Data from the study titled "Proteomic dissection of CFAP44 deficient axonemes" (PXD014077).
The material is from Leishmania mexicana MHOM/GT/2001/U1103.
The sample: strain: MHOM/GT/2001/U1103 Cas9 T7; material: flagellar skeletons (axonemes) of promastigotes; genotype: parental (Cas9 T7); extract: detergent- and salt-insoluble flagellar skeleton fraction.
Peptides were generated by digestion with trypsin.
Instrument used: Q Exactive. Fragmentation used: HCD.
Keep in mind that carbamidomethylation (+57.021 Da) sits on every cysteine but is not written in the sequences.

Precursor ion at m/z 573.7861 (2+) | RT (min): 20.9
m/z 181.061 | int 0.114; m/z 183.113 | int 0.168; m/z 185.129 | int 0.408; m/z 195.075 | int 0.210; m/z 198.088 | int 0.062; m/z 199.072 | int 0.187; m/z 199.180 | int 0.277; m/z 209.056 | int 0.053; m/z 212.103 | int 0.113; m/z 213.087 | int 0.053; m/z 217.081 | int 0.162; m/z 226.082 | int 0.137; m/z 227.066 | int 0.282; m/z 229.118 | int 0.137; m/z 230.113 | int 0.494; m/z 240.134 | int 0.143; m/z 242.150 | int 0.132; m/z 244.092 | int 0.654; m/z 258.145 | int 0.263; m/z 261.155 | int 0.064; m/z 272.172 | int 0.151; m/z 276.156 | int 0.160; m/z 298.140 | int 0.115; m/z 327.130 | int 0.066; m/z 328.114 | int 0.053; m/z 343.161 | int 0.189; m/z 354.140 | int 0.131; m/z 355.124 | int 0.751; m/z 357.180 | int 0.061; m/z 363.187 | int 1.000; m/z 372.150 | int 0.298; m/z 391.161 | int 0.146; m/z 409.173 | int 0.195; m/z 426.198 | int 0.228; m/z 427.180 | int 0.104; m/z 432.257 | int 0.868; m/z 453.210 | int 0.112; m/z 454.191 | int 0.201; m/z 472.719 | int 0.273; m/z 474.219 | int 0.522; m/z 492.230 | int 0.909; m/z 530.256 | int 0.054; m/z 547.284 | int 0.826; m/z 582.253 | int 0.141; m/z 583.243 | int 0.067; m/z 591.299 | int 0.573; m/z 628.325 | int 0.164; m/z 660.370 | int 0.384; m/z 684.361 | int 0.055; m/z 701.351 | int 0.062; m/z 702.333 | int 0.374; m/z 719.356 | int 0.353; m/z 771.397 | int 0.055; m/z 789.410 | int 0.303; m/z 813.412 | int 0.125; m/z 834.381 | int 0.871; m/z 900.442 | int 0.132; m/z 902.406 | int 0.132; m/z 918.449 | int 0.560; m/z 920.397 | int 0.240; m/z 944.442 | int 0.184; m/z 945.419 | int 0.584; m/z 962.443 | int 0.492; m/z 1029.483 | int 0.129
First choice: ALQDQVESEK
Confidence: 99%
Modifications: none | Monoisotopic mass: 1145.5564 Da | Precursor mass error: +1.1 ppm | Protein match: OSM3-like kinesin (LMXM_31_0680, E9B2J1) | Species: Leishmania mexicana
Labelled peaks: 276.156 (y2), 363.187 (y3), 492.230 (y4), 591.299 (y5), 719.356 (y6), 834.381 (y7), 962.443 (y8), 185.129 (b2), 258.145 (y2-H2O), 474.219 (y4-H2O), 701.351 (y6-H2O), 702.333 (y6-NH3), 945.419 (y8-NH3), 472.719 (y8-H2O^2), 199.072 (internal ES-H2O), 217.081 (internal ES), 229.118 (internal VE), 242.150 (internal LQ), 244.092 (internal QD), 343.161 (internal DQV), 357.180 (internal LQD), 372.150 (internal QDQ)